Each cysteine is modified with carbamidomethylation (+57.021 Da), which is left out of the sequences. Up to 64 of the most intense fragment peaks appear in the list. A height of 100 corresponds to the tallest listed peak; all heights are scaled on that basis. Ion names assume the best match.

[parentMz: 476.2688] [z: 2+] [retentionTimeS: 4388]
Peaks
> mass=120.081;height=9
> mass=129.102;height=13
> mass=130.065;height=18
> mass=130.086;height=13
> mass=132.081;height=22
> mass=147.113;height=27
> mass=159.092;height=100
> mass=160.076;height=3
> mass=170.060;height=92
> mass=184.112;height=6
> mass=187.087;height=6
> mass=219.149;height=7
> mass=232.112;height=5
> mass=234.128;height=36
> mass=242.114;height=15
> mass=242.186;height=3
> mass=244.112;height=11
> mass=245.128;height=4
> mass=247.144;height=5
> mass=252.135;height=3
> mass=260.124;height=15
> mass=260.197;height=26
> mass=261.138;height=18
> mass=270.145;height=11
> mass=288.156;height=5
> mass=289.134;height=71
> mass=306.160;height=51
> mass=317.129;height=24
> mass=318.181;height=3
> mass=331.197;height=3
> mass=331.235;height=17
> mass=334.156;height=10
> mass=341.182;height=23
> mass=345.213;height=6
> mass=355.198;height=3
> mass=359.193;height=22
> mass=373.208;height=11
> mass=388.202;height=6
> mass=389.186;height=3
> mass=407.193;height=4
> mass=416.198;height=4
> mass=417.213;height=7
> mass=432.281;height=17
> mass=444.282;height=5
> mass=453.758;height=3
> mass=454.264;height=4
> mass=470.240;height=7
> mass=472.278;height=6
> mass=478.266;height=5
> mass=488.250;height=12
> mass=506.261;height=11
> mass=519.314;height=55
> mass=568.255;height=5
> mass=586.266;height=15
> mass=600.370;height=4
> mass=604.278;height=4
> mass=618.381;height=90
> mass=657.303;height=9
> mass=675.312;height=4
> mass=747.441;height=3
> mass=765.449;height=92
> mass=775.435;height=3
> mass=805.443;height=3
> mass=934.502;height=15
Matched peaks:
ion	m/z
y1	147.113
y2	260.197
y3	331.235
y4	432.281
y5	519.314
y6	618.381
y7	765.449
b2	334.156
y1-H2O	129.102
y1-NH3	130.086
y2-H2O	242.186
y6-H2O	600.370
y7-H2O	747.441
a2	306.160
internal-FV-CO	219.149
internal-STA-H2O	242.114
internal-FV	247.144
internal-STA	260.124
internal-VST-H2O	270.145
internal-VST	288.156
internal-VSTA	359.193
internal-STAI	373.208
imm(F)	120.081
imm(W)	159.092
Hits: {"WFVSTAIK": 0.99}
Chemical formula: C47H70N10O11
Precursor mass error: +0.5 ppm
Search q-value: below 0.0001
Protein: Uncharacterized protein (g.15025, A0A1B6FPU4)
Residues the ladder does not order: none

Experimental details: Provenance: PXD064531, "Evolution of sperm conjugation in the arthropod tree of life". The sample: organism: Cuerna striata; material: spermatostyles (pooled from several males); extract: SDS-PAGE gel slice, in-gel tryptic digest; fraction: gel slice 4. Protein digestion was performed with trypsin. Instrument used: Orbitrap Fusion Lumos.